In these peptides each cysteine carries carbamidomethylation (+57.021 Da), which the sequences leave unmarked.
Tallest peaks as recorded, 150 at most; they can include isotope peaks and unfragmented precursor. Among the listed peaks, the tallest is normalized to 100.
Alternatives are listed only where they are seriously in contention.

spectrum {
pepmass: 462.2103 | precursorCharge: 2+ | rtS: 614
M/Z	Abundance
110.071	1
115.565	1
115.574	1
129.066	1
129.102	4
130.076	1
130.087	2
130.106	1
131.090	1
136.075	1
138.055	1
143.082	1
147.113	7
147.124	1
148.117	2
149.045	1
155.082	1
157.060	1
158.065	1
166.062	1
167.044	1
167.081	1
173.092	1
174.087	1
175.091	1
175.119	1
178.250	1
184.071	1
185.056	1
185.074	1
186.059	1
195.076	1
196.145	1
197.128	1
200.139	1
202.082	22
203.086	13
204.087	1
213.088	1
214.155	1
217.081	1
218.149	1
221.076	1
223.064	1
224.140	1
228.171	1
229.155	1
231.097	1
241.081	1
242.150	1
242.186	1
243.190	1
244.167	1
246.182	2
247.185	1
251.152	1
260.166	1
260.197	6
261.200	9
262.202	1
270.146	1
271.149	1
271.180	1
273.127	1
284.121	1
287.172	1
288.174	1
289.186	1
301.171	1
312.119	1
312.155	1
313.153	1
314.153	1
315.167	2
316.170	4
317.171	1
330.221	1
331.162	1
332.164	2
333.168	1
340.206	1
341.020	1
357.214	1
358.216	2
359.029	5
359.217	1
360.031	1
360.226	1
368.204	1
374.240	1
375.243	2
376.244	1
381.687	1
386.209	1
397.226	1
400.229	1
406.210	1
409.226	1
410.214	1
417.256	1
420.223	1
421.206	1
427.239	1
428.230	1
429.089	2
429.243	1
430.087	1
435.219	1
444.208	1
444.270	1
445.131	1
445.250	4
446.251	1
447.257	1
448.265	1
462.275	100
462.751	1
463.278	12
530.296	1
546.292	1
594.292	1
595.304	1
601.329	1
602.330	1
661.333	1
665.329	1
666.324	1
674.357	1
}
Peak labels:
y1 +K 147.113
y2 +A 218.149
y3 +A 289.186
y4 +A 360.226
y5 +S 447.257
y6 +M(ox) 594.292
y7 +A 665.329
y1-H2O 129.102
y1-NH3 130.087
y2-H2O 200.139
y5-H2O 429.243
y6-CH4SO 530.296
y7-CH4SO 601.329
b2-H2O 241.081
b3-H2O 312.119
a2 231.097
y1-H2O+i 130.106
y1+i 148.117
y7-CH4SO+i 602.330
Likeliest peptide: EEAM(ox)SAAAK
Reliability: highly likely
Theoretical neutral mass: 922.4066 Da
Precursor mass error: -0.6 ppm

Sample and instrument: organism=Moorella thermoacetica ATCC 39073. Conditions of this sample: strain: ATCC 39073. The digest was prepared with trypsin. The instrument in this experiment was Orbitrap Fusion Lumos; ions were fragmented by HCD.